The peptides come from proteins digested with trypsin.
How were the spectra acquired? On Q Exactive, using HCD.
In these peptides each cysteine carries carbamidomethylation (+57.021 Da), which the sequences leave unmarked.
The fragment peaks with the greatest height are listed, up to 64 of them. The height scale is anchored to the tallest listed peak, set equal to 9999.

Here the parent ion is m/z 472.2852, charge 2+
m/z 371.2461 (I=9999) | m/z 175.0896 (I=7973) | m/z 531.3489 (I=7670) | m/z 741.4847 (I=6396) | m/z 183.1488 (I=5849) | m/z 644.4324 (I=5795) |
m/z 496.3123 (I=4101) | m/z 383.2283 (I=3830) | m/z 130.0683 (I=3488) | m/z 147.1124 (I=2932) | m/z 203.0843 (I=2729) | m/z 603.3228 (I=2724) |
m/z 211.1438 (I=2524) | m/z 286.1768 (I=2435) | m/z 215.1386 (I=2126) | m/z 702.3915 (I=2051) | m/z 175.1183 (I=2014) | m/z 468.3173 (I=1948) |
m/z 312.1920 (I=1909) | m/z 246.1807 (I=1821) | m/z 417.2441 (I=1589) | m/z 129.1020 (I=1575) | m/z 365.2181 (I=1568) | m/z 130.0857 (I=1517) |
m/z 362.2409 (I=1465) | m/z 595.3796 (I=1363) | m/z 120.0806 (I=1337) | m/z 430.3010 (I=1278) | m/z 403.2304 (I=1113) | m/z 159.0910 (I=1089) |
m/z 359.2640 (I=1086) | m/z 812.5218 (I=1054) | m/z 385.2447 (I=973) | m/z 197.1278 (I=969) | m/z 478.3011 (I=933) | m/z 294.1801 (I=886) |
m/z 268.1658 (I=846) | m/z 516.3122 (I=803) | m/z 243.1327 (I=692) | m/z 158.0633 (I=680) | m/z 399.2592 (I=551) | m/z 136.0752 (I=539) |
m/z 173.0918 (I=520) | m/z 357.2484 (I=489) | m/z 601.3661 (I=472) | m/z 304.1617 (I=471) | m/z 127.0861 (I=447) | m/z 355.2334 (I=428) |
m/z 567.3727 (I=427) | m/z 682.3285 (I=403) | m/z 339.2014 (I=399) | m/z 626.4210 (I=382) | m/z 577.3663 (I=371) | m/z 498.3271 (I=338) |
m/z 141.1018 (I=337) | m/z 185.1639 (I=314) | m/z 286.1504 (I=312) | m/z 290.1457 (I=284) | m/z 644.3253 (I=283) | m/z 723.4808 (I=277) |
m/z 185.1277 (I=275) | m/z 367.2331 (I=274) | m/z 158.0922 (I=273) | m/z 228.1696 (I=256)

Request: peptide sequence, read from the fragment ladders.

Since the precursor at m/z 472.2852 has charge 2+, its neutral mass is 942.556 Da.

The y-ion series, read from the C-terminus, with a start of 19.018 (water plus a proton):
y1 147.1124: +128.0946 = K
y2 246.1807: +99.0683 = V
y3 359.2640: +113.0833 = L/I
y4 430.3010: +71.0370 = A
y5 531.3489: +101.0479 = T
y6 644.4324: +113.0835 = L/I
y7 741.4847: +97.0523 = P
y8 812.5218: +71.0371 = A
Difference between MH+ and the last y ion: 131.04 = M

For the matched peptide, MAPLTALVK, the calculated mass is 942.557 Da. Caveat: nothing in these steps tells L from I.

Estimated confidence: very strong, 99%
Assigned peaks:
ion	m/z
y1-H2O	129.1020
y1-NH3	130.0857
y1	147.1124
internal-TA	173.0918
a2	175.0896
internal-PL-CO	183.1488
internal-AL	185.1277
internal-LT-H2O	197.1278
b2	203.0843
internal-PL	211.1438
internal-LT	215.1386
y2-H2O	228.1696
y2	246.1807
internal-LTA-H2O	268.1658
internal-LTA	286.1768
internal-PLT-H2O	294.1801
internal-PLT	312.1920
y3	359.2640
y7-H2O^2	362.2409
y7^2	371.2461
internal-APLT	383.2283
internal-TALV	385.2447
internal-LTAL	399.2592
y4	430.3010
internal-PLTAL	496.3123
y5	531.3489
internal-PLTALV	595.3796
y6-H2O	626.4210
y6	644.4324
y7-H2O	723.4808
y7	741.4847
y8	812.5218